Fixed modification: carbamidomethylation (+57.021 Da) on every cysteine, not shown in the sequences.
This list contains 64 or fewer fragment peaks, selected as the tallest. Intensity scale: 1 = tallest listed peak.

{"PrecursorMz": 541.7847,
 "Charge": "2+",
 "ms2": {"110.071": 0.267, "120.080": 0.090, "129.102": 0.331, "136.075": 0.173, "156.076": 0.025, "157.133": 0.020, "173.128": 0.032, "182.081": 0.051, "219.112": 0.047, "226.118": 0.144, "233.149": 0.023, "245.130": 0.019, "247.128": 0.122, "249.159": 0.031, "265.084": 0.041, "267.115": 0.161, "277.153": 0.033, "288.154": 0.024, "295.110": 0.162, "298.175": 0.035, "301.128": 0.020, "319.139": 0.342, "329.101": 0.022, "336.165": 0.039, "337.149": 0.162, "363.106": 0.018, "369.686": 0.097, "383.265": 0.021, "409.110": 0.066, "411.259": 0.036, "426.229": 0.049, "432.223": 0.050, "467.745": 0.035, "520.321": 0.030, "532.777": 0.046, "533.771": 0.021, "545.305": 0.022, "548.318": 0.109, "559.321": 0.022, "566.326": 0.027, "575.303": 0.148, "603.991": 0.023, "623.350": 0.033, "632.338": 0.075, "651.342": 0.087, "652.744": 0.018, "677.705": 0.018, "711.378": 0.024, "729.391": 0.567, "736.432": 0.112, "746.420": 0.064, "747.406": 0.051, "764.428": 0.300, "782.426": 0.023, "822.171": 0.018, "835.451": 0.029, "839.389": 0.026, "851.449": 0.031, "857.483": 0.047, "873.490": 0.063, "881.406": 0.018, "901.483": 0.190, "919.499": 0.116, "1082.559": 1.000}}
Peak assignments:
182.081 y1 +Y
319.139 y2 +H
432.223 y3 +L
545.305 y4 +L
632.338 y5 +S
729.391 y6 +P
857.483 y7 +K
226.118 b4++
651.342 b6 +SL
764.428 b7 +L
901.483 b8 +H
301.128 y2-H2O
711.378 y6-H2O
336.165 b3-H2O
337.149 b3-NH3
746.420 b7-H2O
747.406 b7-NH3
623.350 a6
736.432 a7
873.490 a8
532.777 precursor-H2O++
1082.559 precursor
298.175 int(PSL)
411.259 int(PSLL)
548.318 int(PSLLH)
110.071 imm(H)
136.075 imm(Y)
Leading candidate: (-17.03)-QNKPSLLHY
Match confidence: very strong
Calculated monoisotopic mass: 1081.5556 Da; Mass error: -0.7 ppm; Matched intensity: 67%; Bond coverage: 7 of 8; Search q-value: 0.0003; Protein: Mastermind-like protein 2 (MAML2, Q8IZL2); Measured neutral mass: 1081.555 Da; Order not shown by the fragments: Q1-N2

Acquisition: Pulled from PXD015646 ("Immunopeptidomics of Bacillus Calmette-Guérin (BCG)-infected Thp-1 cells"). Sample conditions: organism: Homo sapiens infected with Mycobacterium bovis BCG; strain: THP-1; material: macrophage-like cells (PMA-differentiated); treatment: infection with BCG-GFP; extract: HLA class I-bound peptides (W6/32 immunoprecipitation); fraction: pooled odd HPLC fractions. No enzymatic digestion preceded the measurement of these peptides. The instrument used was Orbitrap Fusion Lumos.